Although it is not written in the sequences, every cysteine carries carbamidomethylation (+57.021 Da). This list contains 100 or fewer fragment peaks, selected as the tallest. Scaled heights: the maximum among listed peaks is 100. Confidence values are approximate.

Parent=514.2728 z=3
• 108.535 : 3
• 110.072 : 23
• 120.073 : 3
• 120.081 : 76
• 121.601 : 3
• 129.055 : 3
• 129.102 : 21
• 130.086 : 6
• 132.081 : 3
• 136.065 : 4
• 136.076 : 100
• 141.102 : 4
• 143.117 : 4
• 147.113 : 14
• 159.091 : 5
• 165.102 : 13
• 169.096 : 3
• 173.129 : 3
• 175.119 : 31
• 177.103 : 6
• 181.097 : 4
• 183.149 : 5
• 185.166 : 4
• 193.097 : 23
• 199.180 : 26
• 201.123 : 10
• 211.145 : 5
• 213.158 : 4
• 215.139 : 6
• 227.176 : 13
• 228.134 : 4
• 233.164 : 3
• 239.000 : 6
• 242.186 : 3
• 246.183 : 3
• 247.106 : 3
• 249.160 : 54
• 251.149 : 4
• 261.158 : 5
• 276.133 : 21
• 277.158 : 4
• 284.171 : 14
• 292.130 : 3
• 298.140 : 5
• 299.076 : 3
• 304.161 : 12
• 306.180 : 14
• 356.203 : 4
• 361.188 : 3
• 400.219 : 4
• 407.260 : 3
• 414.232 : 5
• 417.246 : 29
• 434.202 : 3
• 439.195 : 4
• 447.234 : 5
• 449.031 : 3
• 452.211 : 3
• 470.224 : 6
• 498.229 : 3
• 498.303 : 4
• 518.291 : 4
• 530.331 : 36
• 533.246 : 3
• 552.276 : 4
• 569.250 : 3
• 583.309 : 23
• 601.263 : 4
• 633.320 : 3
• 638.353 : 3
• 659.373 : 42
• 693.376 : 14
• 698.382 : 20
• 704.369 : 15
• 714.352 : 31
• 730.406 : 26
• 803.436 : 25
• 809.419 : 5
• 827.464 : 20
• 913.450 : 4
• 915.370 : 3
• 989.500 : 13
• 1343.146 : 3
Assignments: y1 (175.119), y2 (304.161), y3 (417.246), y4 (530.331), y5 (659.373), y6 (730.406), y7 (827.464), y7++ (414.232), b2 (211.145), b6 (583.309), b7 (714.352), y3-NH3 (400.219), a2 (183.149), internal PAE (298.140), internal PLGSD (470.224), internal PLGSDM (601.263)
Ranking: {"IPLGSDMPAEIIER": "almost certain, 99%"}
Molecular formula: C67H113N17O22S; Error: -0.1 ppm; Matched intensity: 29%; Backbone bonds with an ion: 9 of 13; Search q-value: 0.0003; Taxon: Nematostella vectensis; Measured neutral mass: 1539.797 Da; Order not fixed by the main ion series: I1-P2, L3-D6

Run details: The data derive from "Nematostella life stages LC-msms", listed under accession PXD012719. The sample was taken from Nematostella vectensis. Digest: trypsin. Run on Q Exactive. Note that fragments of known charge are reported as if singly charged.